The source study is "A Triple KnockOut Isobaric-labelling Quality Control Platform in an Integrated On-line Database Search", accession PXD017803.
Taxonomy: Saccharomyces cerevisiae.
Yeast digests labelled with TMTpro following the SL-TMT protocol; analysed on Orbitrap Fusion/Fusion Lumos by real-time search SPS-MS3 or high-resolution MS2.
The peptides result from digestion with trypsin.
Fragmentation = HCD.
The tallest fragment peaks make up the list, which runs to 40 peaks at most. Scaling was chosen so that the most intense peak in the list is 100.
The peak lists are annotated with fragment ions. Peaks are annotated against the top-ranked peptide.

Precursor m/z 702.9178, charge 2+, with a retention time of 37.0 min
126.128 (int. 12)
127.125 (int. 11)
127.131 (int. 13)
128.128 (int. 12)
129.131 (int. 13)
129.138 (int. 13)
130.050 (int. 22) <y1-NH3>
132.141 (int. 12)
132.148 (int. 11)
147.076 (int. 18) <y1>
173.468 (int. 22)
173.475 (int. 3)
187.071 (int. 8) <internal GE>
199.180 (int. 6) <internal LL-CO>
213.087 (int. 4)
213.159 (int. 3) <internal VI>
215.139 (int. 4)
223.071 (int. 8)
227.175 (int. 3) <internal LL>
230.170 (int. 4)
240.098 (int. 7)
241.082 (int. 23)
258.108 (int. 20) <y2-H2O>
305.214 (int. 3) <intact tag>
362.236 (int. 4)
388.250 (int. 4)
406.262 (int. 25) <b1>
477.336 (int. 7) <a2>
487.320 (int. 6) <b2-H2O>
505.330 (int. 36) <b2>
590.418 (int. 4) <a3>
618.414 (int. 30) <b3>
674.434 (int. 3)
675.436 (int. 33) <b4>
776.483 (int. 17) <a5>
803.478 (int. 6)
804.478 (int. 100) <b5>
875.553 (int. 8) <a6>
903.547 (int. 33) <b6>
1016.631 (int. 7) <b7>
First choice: [+304.2054]-TVIGEVLLEQ
Chance of being right: 0.99
Other contenders: -
Modifications: an iTRAQ 8-plex tag on the N-terminus
Formula: C56[13C]7H109N14[15N]O20
Bond coverage: 8 of 9
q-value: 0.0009
Organism: Saccharomyces cerevisiae
Precursor neutral mass: 1403.821 Da